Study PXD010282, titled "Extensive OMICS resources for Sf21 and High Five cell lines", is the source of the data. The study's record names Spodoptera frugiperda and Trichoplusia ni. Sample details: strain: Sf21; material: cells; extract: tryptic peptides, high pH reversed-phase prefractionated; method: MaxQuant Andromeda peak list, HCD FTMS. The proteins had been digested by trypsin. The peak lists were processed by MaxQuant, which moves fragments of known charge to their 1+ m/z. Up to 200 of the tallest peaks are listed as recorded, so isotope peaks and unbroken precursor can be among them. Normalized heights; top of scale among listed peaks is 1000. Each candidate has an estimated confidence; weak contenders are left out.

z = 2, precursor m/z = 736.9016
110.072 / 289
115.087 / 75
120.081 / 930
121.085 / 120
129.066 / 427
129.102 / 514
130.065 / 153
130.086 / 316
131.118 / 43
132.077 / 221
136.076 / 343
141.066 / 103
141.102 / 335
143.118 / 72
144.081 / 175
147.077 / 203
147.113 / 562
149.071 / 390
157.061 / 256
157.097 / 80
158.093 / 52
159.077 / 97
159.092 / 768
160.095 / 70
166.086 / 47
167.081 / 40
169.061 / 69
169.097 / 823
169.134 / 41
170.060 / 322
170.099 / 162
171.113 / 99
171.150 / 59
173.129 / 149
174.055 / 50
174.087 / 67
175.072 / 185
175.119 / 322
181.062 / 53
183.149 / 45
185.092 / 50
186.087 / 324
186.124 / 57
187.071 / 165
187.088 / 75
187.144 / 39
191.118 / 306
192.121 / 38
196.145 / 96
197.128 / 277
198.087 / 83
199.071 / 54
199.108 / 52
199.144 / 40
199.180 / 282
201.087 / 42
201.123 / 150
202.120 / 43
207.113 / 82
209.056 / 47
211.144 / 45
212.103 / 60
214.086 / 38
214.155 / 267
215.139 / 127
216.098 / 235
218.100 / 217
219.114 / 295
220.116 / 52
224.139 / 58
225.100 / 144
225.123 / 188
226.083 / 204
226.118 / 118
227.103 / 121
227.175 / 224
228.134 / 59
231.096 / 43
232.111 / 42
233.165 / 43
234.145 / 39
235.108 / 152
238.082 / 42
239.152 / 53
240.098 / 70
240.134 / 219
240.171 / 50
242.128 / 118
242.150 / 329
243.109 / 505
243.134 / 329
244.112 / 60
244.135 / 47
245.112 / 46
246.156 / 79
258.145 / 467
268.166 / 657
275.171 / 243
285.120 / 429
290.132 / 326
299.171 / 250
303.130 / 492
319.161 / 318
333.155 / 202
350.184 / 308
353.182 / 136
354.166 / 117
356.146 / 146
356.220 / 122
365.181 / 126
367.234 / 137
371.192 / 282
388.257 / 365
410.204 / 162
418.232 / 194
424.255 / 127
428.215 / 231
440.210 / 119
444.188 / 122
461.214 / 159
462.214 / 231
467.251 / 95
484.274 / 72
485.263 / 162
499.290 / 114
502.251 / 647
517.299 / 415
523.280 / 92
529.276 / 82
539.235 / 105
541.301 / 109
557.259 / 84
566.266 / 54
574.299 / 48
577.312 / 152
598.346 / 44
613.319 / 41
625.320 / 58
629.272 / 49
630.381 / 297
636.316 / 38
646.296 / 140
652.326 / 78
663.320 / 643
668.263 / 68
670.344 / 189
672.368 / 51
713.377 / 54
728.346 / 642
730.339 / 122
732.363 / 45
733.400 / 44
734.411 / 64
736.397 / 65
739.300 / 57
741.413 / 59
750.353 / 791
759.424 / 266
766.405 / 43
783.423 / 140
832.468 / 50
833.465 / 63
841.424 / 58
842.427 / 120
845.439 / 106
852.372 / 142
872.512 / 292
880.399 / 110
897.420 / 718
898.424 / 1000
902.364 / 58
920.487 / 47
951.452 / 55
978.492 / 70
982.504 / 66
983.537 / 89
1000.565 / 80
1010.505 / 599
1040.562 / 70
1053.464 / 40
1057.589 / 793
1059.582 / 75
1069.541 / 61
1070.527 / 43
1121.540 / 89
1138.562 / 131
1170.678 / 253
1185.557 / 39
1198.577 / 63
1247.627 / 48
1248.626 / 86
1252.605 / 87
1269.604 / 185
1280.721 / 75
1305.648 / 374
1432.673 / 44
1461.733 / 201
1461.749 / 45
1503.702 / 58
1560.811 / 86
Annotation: 147.113 = y1; 275.171 = y2; 388.257 = y3; 517.299 = y4; 630.381 = y5; 759.424 = y6; 872.512 = y7; 1000.565 = y8; 1057.589 = y9; 1170.678 = y10; 175.072 = b2; 303.130 = b3; 129.102 = y1-H2O; 130.086 = y1-NH3; 258.145 = y2-NH3; 499.290 = y4-H2O; 741.413 = y6-H2O; 983.537 = y8-NH3; 1040.562 = y9-NH3; 1280.721 = y11-H2O; 157.061 = b2-H2O; 285.120 = b3-H2O; 147.077 = a2; 299.171 = internal QIG; 353.182 = internal QLE-H2O; 356.220 = internal LEI; 371.192 = internal QLE; 428.215 = internal GQLE; 484.274 = internal QLEI; 485.263 = internal LEIE
What it could be:
1) SSQIGQLEIELQK (firm, 99%)
Modifications: none | Precursor error: +0.3 ppm | Explained intensity: 23% | Bonds covered: 11 of 12 | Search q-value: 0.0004